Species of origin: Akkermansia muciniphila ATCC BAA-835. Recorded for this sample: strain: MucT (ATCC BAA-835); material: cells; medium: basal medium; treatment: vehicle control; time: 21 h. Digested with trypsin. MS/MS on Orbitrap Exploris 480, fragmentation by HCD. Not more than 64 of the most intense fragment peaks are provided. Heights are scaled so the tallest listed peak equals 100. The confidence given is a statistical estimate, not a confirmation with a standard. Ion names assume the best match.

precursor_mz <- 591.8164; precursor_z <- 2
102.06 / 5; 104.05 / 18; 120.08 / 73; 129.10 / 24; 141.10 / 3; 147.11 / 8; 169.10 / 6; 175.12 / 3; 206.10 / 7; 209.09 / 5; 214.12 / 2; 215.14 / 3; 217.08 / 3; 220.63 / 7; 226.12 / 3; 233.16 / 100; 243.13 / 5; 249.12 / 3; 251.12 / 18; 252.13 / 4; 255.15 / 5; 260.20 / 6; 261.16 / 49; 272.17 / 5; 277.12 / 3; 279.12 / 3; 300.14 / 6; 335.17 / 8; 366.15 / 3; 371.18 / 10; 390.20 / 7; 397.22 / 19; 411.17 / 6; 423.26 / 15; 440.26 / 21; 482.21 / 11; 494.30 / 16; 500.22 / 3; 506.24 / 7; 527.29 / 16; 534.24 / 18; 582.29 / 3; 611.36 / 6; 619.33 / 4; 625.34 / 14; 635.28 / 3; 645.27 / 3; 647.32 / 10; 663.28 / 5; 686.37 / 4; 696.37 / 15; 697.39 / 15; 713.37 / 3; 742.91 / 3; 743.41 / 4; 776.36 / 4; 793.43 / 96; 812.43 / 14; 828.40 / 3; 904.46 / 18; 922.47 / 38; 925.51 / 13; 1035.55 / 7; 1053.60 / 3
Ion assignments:
147.11  y(1) +K
260.20  y(2) +L
423.26  y(3) +Y
494.30  y(4) +A
625.34  y(5) +M
696.37  y(6) +A
793.43  y(7) +P
397.22  y(7)²⁺
922.47  y(8) +E
1035.55  y(9) +L
261.16  b(2) +FL
390.20  b(3) +E
129.10  y(1)-H2O
904.46  y(8)-H2O
233.16  a(2)
141.10  internal-PA-CO
169.10  internal-PA
215.14  internal-LE-CO
243.13  internal-LE
300.14  internal-PAM
366.15  internal-MAY
371.18  internal-PAMA
534.24  internal-PAMAY
647.32  internal-PAMAYL
102.06  imm. E
104.05  imm. M
120.08  imm. F
Best candidate: FLEPAMAYLK, very strong, 99%
PTMs: none
Molecular formula: C57H87N11O14S
Monoisotopic mass: 1181.6155 Da
Precursor mass error: +2.3 ppm
Share of listed intensity explained: 72%
Bond coverage: 9 of 9
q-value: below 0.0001
Organism: Akkermansia muciniphila
Measured neutral mass: 1181.618 Da
Order not shown by the fragments: none
Another precursor seems to contribute: MFEDNKLLGNFKLDGISPAPR (4+, m/z 591.31): y(1) 175.12, y(2) 272.17, b(2) 279.12, y(4) 440.26, y(5) 527.29, y(7) 697.39, y(8) 812.43, y(9) 925.51, y(10) 1053.60